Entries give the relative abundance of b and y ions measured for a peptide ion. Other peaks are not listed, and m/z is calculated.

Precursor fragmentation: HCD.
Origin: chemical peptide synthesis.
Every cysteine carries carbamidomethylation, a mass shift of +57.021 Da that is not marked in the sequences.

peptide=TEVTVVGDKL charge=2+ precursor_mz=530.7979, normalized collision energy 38
[132.102,2] [y1]
[231.098,100] [b2]
[260.197,25] [y2]
[330.166,8] [b3]
[366.219,1] [y7²⁺]
[375.224,8] [y3]
[431.214,4] [b4]
[432.245,33] [y4]
[531.314,36] [y5]
[630.382,13] [y6]
[731.430,23] [y7]
[830.498,15] [y8]
[959.541,1] [y9]

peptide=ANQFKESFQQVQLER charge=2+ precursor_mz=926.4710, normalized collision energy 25
[175.119,38] [y1]
[186.087,13] [b2]
[304.162,21] [y2]
[314.146,69] [b3]
[417.246,27] [y3]
[461.214,45] [b4]
[545.304,51] [y4]
[589.309,8] [b5]
[644.373,26] [y5]
[696.367,30] [y11²⁺]
[718.352,47] [b6]
[769.902,37] [y12²⁺]
[772.431,30] [y6]
[805.384,15] [b7]
[833.931,33] [y13²⁺]
[890.952,16] [y14²⁺]
[900.490,41] [y7]
[952.452,13] [b8]
[1047.558,31] [y8]
[1080.511,12] [b9]
[1134.590,81] [y9]
[1208.569,6] [b10]
[1263.633,100] [y10]
[1307.638,16] [b11]
[1391.728,40] [y11]
[1435.696,8] [b12]
[1538.796,20] [y12]
[1548.781,4] [b13]
[1677.823,7] [b14]

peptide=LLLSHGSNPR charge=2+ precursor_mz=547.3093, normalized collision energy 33
[175.119,6] [y1]
[227.175,78] [b2]
[272.172,11] [y2]
[334.167,68] [y6²⁺]
[340.259,10] [b3]
[377.683,70] [y7²⁺]
[386.215,2] [y3]
[427.292,4] [b4]
[434.225,89] [y8²⁺]
[473.247,11] [y4]
[490.767,46] [y9²⁺]
[530.268,81] [y5]
[564.350,6] [b5]
[621.372,2] [b6]
[667.327,60] [y6]
[754.359,100] [y7]
[822.447,4] [b8]
[867.443,73] [y8]
[980.527,5] [y9]

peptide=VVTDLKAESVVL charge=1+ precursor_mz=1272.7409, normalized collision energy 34
[199.144,51] [b2]
[300.192,13] [b3]
[415.219,100] [b4]
[528.303,42] [b5]
[656.398,18] [b6]
[727.435,75] [b7]
[856.477,33] [b8]
[943.509,14] [b9]
[1042.578,13] [b10]
[1141.646,5] [b11]

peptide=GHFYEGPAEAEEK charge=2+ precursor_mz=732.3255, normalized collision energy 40
[147.113,11] [y1]
[195.088,100] [b2]
[276.155,8] [y2]
[342.156,38] [b3]
[387.187,8] [y7²⁺]
[394.672,1] [b7²⁺]
[405.198,4] [y3]
[430.190,1] [b8²⁺]
[476.235,13] [y4]
[505.219,3] [b4]
[605.278,6] [y5]
[634.262,4] [b5]
[676.315,2] [y6]
[691.283,5] [b6]
[773.368,7] [y7]
[830.389,11] [y8]
[859.373,2] [b8]
[959.432,4] [y9]
[988.416,3] [b9]
[1122.495,4] [y10]
[1269.563,3] [y11]

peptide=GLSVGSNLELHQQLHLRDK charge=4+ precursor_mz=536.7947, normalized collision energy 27
[147.113,12] [y1]
[171.113,20] [b2]
[258.145,8] [b3]
[548.637,15] [y13³⁺]
[554.293,6] [b11²⁺]
[577.648,8] [y14³⁺]
[587.826,11] [y9²⁺]
[596.655,81] [y15³⁺]
[615.310,5] [b7]
[618.323,4] [b12²⁺]
[629.678,23] [y16³⁺]
[644.368,13] [y10²⁺]
[658.689,40] [y17³⁺]
[682.352,8] [b13²⁺]
[708.889,19] [y11²⁺]
[822.452,15] [y13²⁺]
[865.968,5] [y14²⁺]
[894.479,100] [y15²⁺]

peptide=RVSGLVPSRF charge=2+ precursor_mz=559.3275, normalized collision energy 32
[166.086,7] [y1]
[256.177,4] [b2]
[322.187,4] [y2]
[343.209,3] [b3]
[400.230,2] [b4]
[476.788,64] [b9²⁺]
[506.272,19] [y4]
[513.314,18] [b5]
[605.341,8] [y5]
[612.383,100] [b6]
[718.425,3] [y6]
[775.446,11] [y7]
[796.468,14] [b8]
[862.478,36] [y8]
[961.547,27] [y9]